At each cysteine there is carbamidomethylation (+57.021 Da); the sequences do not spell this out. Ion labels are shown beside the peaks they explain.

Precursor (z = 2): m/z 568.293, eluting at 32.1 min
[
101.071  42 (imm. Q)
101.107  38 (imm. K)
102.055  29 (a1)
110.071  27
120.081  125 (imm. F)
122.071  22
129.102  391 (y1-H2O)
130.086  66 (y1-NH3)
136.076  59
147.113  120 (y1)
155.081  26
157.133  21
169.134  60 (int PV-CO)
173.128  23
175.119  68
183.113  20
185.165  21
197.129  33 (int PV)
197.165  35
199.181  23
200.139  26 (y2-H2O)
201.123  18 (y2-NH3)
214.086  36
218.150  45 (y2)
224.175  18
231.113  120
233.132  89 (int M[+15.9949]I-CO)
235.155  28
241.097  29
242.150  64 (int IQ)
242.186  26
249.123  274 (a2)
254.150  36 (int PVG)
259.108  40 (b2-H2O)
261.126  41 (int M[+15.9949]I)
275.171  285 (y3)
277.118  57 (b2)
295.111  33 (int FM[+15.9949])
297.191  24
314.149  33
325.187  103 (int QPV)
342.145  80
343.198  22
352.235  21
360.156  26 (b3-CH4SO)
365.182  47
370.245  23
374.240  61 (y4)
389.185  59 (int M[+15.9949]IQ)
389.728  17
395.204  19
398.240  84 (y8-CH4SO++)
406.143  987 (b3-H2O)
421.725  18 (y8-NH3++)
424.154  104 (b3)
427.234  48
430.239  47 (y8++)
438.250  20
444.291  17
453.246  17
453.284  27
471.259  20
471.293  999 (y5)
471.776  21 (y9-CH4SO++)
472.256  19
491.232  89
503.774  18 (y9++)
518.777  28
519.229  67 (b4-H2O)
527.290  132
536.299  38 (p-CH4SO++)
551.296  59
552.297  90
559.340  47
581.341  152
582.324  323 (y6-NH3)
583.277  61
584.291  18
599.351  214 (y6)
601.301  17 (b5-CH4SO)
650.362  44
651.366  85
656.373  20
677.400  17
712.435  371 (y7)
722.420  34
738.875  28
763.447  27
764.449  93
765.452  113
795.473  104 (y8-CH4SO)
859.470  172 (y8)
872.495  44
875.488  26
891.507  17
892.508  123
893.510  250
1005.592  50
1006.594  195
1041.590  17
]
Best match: EFM[+15.9949]IQPVGAK (confidence 99%)
Modified residues: oxidation on M3; Formula: C51H82N12O15S; Theoretical neutral mass: 1134.5743 Da; Intensity explained: 66%; Bond coverage: 9 of 9; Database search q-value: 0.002; Order not fixed by the main ion series: none

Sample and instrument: Protein digestion was performed with trypsin. Note that the data were acquired on Orbitrap Exploris 480 with HCD fragmentation.